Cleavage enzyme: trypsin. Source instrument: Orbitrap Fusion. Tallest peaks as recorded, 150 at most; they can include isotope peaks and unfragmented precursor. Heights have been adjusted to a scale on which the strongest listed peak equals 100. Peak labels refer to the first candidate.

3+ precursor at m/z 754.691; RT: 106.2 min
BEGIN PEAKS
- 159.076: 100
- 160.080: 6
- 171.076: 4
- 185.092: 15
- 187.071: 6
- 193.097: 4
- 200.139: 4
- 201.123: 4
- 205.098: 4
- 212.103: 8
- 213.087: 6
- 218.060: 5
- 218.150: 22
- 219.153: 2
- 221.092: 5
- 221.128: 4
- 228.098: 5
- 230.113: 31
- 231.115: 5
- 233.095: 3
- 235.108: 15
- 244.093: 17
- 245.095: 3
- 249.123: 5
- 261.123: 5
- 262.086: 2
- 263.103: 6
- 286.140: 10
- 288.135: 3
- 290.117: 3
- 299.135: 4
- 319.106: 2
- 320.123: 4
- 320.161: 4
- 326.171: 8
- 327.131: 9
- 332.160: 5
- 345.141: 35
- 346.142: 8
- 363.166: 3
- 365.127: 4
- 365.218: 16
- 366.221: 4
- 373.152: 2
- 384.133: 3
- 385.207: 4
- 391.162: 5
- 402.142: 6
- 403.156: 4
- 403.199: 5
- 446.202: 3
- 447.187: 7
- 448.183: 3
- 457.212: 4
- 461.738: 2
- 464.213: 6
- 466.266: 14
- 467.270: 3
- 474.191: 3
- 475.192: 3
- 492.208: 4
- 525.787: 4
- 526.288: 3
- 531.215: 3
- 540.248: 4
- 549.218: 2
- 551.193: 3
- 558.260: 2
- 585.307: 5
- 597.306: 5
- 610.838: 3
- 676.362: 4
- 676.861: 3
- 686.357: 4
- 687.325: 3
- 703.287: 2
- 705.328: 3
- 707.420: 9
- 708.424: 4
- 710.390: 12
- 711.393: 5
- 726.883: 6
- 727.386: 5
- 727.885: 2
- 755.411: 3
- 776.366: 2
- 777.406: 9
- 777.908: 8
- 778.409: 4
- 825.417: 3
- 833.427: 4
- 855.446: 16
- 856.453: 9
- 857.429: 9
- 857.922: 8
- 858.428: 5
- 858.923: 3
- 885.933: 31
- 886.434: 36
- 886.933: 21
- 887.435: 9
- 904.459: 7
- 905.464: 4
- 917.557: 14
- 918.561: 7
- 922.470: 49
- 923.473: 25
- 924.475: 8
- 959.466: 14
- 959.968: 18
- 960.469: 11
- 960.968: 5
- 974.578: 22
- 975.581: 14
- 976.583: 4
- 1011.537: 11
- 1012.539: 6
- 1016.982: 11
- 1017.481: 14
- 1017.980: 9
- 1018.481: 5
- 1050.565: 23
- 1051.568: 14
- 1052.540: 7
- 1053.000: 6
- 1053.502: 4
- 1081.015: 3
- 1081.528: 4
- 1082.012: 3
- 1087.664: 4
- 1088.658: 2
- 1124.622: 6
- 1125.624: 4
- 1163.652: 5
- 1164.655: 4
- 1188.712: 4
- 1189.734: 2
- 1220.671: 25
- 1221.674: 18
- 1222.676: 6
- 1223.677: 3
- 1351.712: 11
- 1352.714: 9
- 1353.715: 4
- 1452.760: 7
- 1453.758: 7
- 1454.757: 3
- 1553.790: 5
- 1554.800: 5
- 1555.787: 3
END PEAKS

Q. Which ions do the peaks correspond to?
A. y2 at 218.150, y3 at 365.218, y4 at 466.266, y5 at 597.306, y6 at 710.390, y7 at 825.417, y8 at 922.470, y8^2 at 461.738, y9 at 1050.565, y9^2 at 525.787, y10 at 1163.652, y11 at 1220.671, y11^2 at 610.838, y12 at 1351.712, y12^2 at 676.362, y13 at 1452.760, y13^2 at 726.883, y14^2 at 777.406, y15^2 at 857.429, y16^2 at 885.933, y17^2 at 959.466, y18^2 at 1016.982, y20^2 at 1081.015, b2 at 159.076, b3 at 230.113, b4 at 345.141, b5 at 492.208, y2-H2O at 200.139, y2-NH3 at 201.123, y8-H2O at 904.459, b3-H2O at 212.103, b4-H2O at 327.131, b6-H2O at 531.215, a5 at 464.213, int. PD-CO at 185.092, int. AD at 187.071, int. FG at 205.098, int. PD at 213.087, int. GC[+57.0215] at 218.060, int. TF-CO at 221.128, int. TM at 233.095, int. DF-CO at 235.108, int. GAD at 244.093, int. TF at 249.123, int. C[+57.0215]T at 262.086, int. DF at 263.103, int. TMG at 290.117, int. GC[+57.0215]T at 319.106, int. DFG at 320.123, int. TFA at 320.161, int. PDL at 326.171, int. FGC[+57.0215] at 365.127, int. GADF at 391.162, int. TMGI at 403.199, int. PDLM at 457.212, int. PDLMT at 558.260, int. PDLMTF at 705.328, b2 M+1 at 160.080, y2 M+1 at 219.153, b3 M+1 at 231.115, int. GAD M+1 at 245.095, b4 M+1 at 346.142, y3 M+1 at 366.221, y4 M+1 at 467.270, y9^2 M+1 at 526.288, y12^2 M+1 at 676.861, y6 M+1 at 711.393, y13^2 M+1 at 727.386, y13^2 M+2 at 727.885, y14^2 M+1 at 777.908, y14^2 M+2 at 778.409, y16^2 M+1 at 886.434, y16^2 M+2 at 886.933, y16^2 M+3 at 887.435, y8-H2O M+1 at 905.464, y8 M+1 at 923.473, y8 M+2 at 924.475, y17^2 M+1 at 959.968, y17^2 M+2 at 960.469, y17^2 M+3 at 960.968, y18^2 M+1 at 1017.481, y18^2 M+2 at 1017.980, y18^2 M+3 at 1018.481, y9 M+1 at 1051.568, y10 M+1 at 1164.655, y11 M+1 at 1221.674, y11 M+2 at 1222.676, y11 M+3 at 1223.677, y12 M+1 at 1352.714, y12 M+2 at 1353.715, y13 M+1 at 1453.758, y13 M+2 at 1454.757

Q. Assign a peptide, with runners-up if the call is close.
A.
1. TGADFGC[+57.0215]TTMGIKPDLMTFAK (99%)

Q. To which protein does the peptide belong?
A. Aminotransferase, class III family (SPO1166, Q5LU89, Ruegeria pomeroyi), residues 254 to 274.

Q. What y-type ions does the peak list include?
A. y2, y3, y4, y5, y6, y7, y8, y9, y10, y11, y12, y13, y14, y15, y16, y17, y18 and y20.